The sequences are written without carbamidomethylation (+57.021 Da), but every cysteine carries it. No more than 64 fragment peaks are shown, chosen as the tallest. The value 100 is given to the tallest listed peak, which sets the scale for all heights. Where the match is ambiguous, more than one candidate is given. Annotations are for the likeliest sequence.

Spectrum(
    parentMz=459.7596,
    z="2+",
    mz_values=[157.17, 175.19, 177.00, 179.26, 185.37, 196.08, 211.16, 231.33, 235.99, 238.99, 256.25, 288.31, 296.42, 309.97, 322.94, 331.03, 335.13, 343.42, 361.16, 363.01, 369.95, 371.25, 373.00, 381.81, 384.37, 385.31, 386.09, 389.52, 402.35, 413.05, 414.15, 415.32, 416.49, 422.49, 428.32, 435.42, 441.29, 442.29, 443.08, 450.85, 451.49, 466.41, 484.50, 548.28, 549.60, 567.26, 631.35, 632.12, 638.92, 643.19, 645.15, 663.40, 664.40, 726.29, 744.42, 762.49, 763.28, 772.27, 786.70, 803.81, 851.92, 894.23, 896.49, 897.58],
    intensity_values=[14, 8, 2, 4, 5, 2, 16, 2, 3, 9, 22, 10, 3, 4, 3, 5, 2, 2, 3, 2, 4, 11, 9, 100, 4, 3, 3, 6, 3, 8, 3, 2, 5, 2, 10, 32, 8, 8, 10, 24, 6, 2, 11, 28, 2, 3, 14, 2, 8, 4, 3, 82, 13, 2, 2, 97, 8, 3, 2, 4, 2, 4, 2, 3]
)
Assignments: 175.19 = y1, 288.31 = y2, 435.42 = y3, 548.28 = y4, 663.40 = y5, 762.49 = y6, 381.81 = y6++, 157.17 = b2, 256.25 = b3, 371.25 = b4, 631.35 = b6, 450.85 = precursor-H2O++, 664.40 = y5 isotope
Top hit: GVVDLM(+15.99)LR
Probability: 0.99
Also possible: none
PTMs: oxidation on M6; Formula: C39H71N11O12S; Calculated monoisotopic mass: 917.5004 Da; Bonds covered: 6 of 7; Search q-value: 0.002; Species: Serendipita vermifera; Order not shown by the fragments: G1-V2

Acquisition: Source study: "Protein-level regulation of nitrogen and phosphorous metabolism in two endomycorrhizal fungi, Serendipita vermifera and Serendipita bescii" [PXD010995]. The sample originates from Serendipita vermifera MAFF 305830. Sample conditions: method: 2D LC-MS/MS, LTQ Orbitrap. Proteins were subjected to digestion with trypsin. Expect fragment mass errors of up to 0.5 m/z.